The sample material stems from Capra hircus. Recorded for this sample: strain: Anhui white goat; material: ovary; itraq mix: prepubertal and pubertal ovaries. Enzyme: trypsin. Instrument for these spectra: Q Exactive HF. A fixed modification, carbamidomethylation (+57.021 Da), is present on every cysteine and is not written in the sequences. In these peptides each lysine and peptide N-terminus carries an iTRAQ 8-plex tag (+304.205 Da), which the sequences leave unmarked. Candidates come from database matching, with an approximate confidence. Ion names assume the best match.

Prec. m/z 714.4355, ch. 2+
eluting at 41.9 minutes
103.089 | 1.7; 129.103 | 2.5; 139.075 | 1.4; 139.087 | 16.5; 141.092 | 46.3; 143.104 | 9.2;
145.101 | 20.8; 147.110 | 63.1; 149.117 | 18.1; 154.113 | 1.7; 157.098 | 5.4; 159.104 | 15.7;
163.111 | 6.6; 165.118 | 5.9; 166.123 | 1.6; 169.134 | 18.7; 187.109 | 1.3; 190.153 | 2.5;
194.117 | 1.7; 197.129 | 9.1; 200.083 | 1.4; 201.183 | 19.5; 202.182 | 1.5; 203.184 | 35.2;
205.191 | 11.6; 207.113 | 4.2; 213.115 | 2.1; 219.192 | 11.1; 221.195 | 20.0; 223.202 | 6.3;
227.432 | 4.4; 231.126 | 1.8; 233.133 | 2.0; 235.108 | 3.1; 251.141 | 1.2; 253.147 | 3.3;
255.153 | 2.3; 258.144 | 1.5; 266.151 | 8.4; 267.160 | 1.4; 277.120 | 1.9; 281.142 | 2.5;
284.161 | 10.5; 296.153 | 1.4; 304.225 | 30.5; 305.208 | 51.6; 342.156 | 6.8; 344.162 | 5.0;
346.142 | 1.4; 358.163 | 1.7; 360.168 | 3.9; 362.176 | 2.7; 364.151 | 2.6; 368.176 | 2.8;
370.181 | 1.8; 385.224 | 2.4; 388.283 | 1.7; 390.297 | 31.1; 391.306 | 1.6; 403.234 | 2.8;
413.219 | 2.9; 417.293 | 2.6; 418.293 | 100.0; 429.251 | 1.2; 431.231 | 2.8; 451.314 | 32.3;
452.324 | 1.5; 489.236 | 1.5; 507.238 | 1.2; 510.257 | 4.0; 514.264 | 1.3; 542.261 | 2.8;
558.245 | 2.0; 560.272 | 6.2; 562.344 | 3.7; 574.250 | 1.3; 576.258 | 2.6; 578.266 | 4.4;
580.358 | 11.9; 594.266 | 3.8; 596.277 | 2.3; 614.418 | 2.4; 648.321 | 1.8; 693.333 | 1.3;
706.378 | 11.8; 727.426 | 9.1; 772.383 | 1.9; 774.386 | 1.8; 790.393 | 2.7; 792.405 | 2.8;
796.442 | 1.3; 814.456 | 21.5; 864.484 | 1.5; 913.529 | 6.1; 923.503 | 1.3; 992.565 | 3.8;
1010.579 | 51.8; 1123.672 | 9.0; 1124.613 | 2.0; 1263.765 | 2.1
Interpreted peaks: 451.314 [y1 +K] | 580.358 [y2 +E] | 727.426 [y3 +F] | 814.456 [y4 +S] | 913.529 [y5 +V] | 1010.579 [y6 +P] | 418.293 [b1 +I] | 614.418 [b3 +PV] | 562.344 [y2-H2O] | 796.442 [y4-H2O] | 992.565 [y6-H2O] | 390.297 [a1] | 284.161 [int PVS] | 364.151 [int SFE] | 560.272 [int PVSFE]
Sequence: IPVSFEK, probability 99%
Modifications: only the fixed ones
Precursor error: -5.7 ppm
Matched intensity: 33%